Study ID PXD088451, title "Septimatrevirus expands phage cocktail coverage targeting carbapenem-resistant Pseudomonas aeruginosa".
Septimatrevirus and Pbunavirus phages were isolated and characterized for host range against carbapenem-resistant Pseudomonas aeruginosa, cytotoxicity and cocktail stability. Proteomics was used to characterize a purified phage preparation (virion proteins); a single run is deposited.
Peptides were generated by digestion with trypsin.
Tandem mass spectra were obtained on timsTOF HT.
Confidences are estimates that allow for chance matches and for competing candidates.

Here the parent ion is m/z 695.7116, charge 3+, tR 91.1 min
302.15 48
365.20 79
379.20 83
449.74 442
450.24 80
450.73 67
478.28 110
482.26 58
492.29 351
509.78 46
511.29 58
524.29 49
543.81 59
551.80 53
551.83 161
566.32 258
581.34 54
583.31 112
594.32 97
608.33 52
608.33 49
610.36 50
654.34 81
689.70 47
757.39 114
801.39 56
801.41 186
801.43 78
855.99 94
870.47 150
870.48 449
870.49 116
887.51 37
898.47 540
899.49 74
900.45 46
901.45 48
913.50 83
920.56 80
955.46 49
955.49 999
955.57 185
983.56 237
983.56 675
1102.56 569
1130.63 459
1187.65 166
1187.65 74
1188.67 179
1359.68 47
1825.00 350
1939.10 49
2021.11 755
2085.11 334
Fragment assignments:
m/z 302.15: internal-FGP
m/z 379.20: b7(2+)
m/z 449.74: y8(2+)
m/z 482.26: y4
m/z 492.29: b9(2+)
m/z 583.31: y5
m/z 594.32: b11(2+)
m/z 608.33: y11(2+)
m/z 654.34: y6
m/z 689.70: precursor-H2O(3+)
m/z 757.39: b7
m/z 801.41: y7
m/z 870.48: b8
m/z 898.47: y8
m/z 955.49: y9
m/z 955.57: a9
m/z 983.56: b9
m/z 1102.56: y10
m/z 1130.63: b10
m/z 1187.65: b11
m/z 1825.00: y17
m/z 2085.11: precursor
Proposed peptide: M(+15.99)IDGKPVLLFGPFATFSTK
P(correct): 0.99
Modifications: oxidation on M1; Elemental formula: C99H153N21O26S; Calculated mass: 2084.1016 Da; Bond coverage: 10 of 18; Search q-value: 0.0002; Measured neutral mass: 2084.113 Da; Order not fixed by the main ion series: M1-I2, D3-V7, F16-K19